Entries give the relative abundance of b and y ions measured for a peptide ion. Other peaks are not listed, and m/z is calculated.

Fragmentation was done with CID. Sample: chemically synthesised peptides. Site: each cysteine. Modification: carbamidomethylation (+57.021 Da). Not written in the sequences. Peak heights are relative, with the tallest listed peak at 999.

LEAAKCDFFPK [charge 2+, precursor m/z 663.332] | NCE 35
243.1339;120 [b2] 244.1656;300 [y2] 314.1711;110 [b3] 385.2082;80 [b4] 391.2340;90 [y3] 471.2311;60 [y7^2]
506.7497;90 [y8^2] 513.3031;30 [b5] 538.3024;500 [y4] 542.2682;999 [y9^2] 590.2788;20 [b10^2] 606.7896;190 [y10^2]
653.3293;80 [y5] 673.3338;30 [b6] 788.3607;460 [b7] 813.3600;460 [y6] 935.4291;90 [b8] 941.4550;230 [y7]
1012.4921;150 [y8] 1082.4976;519 [b9] 1083.5292;480 [y9]

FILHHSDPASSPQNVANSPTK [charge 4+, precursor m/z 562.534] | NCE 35
358.7005;20 [y7^2] 415.7220;30 [y8^2] 425.7140;40 [b7^2] 432.2453;20 [y4] 473.2335;120 [b13^3] 474.2403;20 [b8^2]
509.7589;20 [b9^2] 511.3027;130 [b4] 528.2776;20 [y10^2] 544.2706;999 [b15^3] 546.2882;100 [y5] 553.2749;120 [b10^2]
596.7909;110 [b11^2] 605.9639;10 [b17^3] 617.3253;539 [y6] 634.9746;20 [b18^3] 645.3173;10 [b12^2] 662.9924;10 [y19^3]
699.3546;20 [y14^2] 709.3466;130 [b13^2] 716.3937;50 [y7] 766.3680;210 [b14^2] 815.9023;10 [b15^2] 830.4366;100 [y8]

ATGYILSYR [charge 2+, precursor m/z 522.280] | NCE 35
173.0921;110 [b2] 175.1190;30 [y1] 230.1135;20 [b3] 326.1949;10 [y5^2] 338.1823;300 [y2] 393.1768;280 [b4]
407.7265;20 [y6^2] 425.2143;639 [y3] 436.2372;70 [y7^2] 486.7611;150 [y8^2] 506.2609;519 [b5] 538.2984;999 [y4]
619.3450;340 [b6] 651.3824;859 [y5] 706.3770;70 [b7] 814.4457;120 [y6] 869.4404;30 [b8] 871.4672;869 [y7]

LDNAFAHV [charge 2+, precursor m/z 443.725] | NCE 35
229.1183;450 [b2] 255.1452;90 [y2] 326.1823;230 [y3] 329.6690;70 [y6^2] 343.1612;120 [b3] 385.1850;120 [b7^2]
387.1825;20 [y7^2] 414.1983;250 [b4] 473.2507;569 [y4] 544.2878;250 [y5] 561.2667;70 [b5] 632.3038;30 [b6]
658.3307;999 [y6] 769.3628;40 [b7] 773.3577;210 [y7]

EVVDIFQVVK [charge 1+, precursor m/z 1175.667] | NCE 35
345.2496;40 [y3] 443.2137;200 [b4] 473.3082;250 [y4] 556.2977;350 [b5] 620.3766;589 [y5] 703.3661;280 [b6]
733.4607;999 [y6] 831.4247;819 [b7] 848.4876;290 [y7] 930.4931;879 [b8] 947.5560;180 [y8] 1029.5615;230 [b9]
1046.6245;100 [y9]

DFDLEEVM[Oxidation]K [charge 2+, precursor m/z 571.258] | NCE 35
263.1026;237 [b2] 294.1482;72 [y2] 378.1296;453 [b3] 382.6966;10 [y6^2] 393.2166;124 [y3] 440.2101;72 [y7^2]
491.2137;319 [b4] 513.7443;134 [y8^2] 522.2592;391 [y4] 620.2562;206 [b5] 651.3018;752 [y5] 749.2988;103 [b6]
764.3859;371 [y6] 848.3672;82 [b7] 879.4128;999 [y7] 995.4026;175 [b8]

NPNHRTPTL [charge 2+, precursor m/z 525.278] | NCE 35
212.1030;80 [b2] 233.1496;20 [y2] 310.1566;10 [b5^2] 326.1459;30 [b3] 330.2024;150 [y3] 360.6805;10 [b6^2]
362.7086;120 [y6^2] 409.2068;10 [b7^2] 419.7301;689 [y7^2] 431.2500;90 [y4] 459.7307;430 [b8^2] 463.2048;70 [b4]
468.2565;999 [y8^2] 587.3511;200 [y5] 619.3059;100 [b5] 720.3536;170 [b6] 724.4100;579 [y6] 838.4530;100 [y7]

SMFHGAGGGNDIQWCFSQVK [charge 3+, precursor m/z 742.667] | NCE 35
246.1812;55 [y2] 366.1482;111 [b3] 374.2398;111 [y3] 384.6891;55 [y6^2] 461.2718;278 [y4] 477.7287;278 [y7^2]
516.2036;389 [b11^2] 541.7581;222 [y8^2] 560.2286;55 [b5] 572.7457;500 [b12^2] 598.3000;111 [y9^2] 608.3402;389 [y5]
631.2657;111 [b6] 636.7750;555 [b13^2] 655.8135;333 [y10^2] 688.2872;333 [b7] 712.8350;111 [y11^2] 729.8146;555 [b14^2]
768.3709;611 [y6] 769.8564;222 [y13^2] 798.3672;111 [y14^2] 802.3301;111 [b9] 809.8299;111 [b15^2] 883.3641;333 [b16^2]
916.3730;111 [b10] 926.8801;278 [b17^2] 930.9260;833 [y17^2] 954.4502;999 [y7] 990.9094;222 [b18^2] 1004.4601;111 [y18^2]
1031.3999;555 [b11] 1040.4436;833 [b19^2] 1082.5088;611 [y8] 1144.4840;278 [b12] 1272.5426;166 [b13]

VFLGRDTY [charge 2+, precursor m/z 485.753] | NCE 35
182.0812;80 [y1] 247.1441;460 [b2] 283.1288;20 [y2] 287.1790;20 [b5^2] 360.2282;90 [b3] 362.6848;130 [y6^2]
395.2163;30 [b7^2] 436.2191;80 [y7^2] 554.2569;20 [y4] 573.3508;10 [b5] 611.2784;370 [y5] 688.3777;20 [b6]
724.3624;999 [y6] 789.4254;120 [b7] 871.4308;50 [y7]

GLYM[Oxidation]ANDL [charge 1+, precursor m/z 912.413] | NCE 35
334.1761;30 [b3] 361.1718;10 [y3] 432.2089;20 [y4] 481.2115;200 [b4] 552.2487;280 [b5] 579.2443;260 [y5]
666.2916;300 [b6] 742.3076;470 [y6] 781.3185;999 [b7] 855.3917;20 [y7]

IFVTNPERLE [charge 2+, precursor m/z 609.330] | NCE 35
261.1445;330 [y2] 360.2282;120 [b3] 417.2456;70 [y3] 461.2758;90 [b4] 479.2613;150 [b8^2] 535.8033;190 [b9^2]
546.2882;30 [y4] 552.7878;40 [y9^2] 575.3188;350 [b5] 643.3409;999 [y5] 757.3839;290 [y6] 801.4141;30 [b7]
858.4316;430 [y7] 957.5000;549 [y8] 1070.5994;70 [b9] 1104.5684;20 [y9]

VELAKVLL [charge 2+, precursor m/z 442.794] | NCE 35
132.1019;40 [y1] 229.1183;529 [b2] 245.1860;40 [y2] 328.7389;70 [y6^2] 342.2024;120 [b3] 344.2544;20 [y3]
377.2471;120 [b7^2] 393.2602;20 [y7^2] 413.2395;50 [b4] 472.3493;50 [y4] 541.3344;20 [b5] 543.3865;210 [y5]
640.4028;50 [b6] 656.4705;999 [y6] 753.4869;210 [b7] 785.5131;30 [y7]